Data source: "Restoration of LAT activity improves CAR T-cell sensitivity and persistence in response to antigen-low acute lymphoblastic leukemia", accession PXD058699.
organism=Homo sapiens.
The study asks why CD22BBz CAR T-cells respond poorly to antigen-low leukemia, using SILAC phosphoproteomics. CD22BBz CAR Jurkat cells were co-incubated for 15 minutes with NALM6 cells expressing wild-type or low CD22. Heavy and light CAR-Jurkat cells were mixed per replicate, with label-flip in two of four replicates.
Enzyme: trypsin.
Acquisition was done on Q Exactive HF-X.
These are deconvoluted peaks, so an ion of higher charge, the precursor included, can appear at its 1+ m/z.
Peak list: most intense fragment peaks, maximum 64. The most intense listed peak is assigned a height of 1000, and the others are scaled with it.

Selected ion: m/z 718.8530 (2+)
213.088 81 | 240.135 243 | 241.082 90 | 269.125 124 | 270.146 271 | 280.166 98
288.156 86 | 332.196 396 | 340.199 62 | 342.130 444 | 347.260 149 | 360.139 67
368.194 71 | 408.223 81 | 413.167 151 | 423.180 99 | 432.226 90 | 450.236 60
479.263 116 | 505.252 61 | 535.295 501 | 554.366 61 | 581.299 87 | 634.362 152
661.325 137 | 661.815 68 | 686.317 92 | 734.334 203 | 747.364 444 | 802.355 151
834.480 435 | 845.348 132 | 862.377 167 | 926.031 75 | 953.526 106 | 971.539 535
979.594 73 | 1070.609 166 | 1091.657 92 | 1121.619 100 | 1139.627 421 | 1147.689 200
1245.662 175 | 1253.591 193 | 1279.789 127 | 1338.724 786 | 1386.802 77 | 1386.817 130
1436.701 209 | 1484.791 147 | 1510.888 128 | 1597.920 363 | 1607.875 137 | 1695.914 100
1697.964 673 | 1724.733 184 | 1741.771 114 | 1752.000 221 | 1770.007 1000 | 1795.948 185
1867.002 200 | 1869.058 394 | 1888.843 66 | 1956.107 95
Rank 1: AQS[+79.9663]VHSLVPQER[+6.0201], 0.99
Precursor error: -0.1 ppm
Bond coverage: 5 of 11
Source protein: Mitogen-activated protein kinase-binding protein 1 (MAPKBP1, O60336)
Measured neutral mass: 1435.691 Da
Stretches of unproven order: A1-S3, S6-L7, P9-R12
Peak annotations: 269.125 (b3-H3PO4) | 368.194 (b4-H3PO4) | 505.252 (b5-H3PO4) | 535.295 (y4) | 634.362 (y5) | 834.480 (y7) | 953.526 (y8-H2O) | 971.539 (y8) | 1070.609 (y9) | 1139.627 (y10-H3PO4) | 1436.701 (precursor)